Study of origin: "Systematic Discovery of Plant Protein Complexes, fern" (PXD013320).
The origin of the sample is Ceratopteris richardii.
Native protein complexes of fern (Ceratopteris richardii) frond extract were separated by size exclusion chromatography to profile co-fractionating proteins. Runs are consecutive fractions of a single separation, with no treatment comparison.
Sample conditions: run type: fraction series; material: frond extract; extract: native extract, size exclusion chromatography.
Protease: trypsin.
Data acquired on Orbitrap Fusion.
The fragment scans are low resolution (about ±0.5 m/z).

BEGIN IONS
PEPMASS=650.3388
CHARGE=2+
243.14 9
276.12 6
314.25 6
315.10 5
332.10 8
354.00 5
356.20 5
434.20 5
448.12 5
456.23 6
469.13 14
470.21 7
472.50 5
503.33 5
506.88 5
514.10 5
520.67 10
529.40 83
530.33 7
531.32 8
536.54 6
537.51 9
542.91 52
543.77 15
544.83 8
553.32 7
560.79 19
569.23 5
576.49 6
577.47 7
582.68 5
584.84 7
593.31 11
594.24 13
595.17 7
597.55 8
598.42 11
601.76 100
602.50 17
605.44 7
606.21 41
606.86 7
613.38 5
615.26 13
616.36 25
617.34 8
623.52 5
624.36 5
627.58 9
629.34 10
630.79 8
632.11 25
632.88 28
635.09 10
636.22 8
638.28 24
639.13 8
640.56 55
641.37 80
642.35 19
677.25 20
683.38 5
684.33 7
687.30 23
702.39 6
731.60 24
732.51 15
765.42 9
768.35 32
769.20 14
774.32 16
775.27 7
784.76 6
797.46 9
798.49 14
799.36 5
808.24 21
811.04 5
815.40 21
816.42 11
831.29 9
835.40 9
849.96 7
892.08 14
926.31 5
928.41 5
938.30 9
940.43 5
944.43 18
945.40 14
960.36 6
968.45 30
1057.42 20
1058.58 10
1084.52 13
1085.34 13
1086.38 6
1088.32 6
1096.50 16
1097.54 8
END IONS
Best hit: LELEQAFHQGK 99%
Chemical formula: C58H90N16O18; Theoretical neutral mass: 1298.6619 Da; Precursor error: +0.9 ppm; Organism: Ceratopteris richardii; Observed mass: 1298.663 Da; Order taken from the database: L1-E2, G10-K11
Peak assignments: y3 = 332.10; y4 = 469.13; y5 = 616.36; y6 = 687.30; y7 = 815.40; y8 = 944.43; y9 = 1057.42; y9²⁺ = 529.40; b2 = 243.14; b3 = 356.20; b5 = 613.38; b6 = 684.33; b7 = 831.29; b8 = 968.45; b9 = 1096.50; y3-H2O = 314.25; a8 = 940.43; p-H2O²⁺ = 641.37; y5 isotope = 617.34; y7 isotope = 816.42; y9 isotope = 1058.58; b9 isotope = 1097.54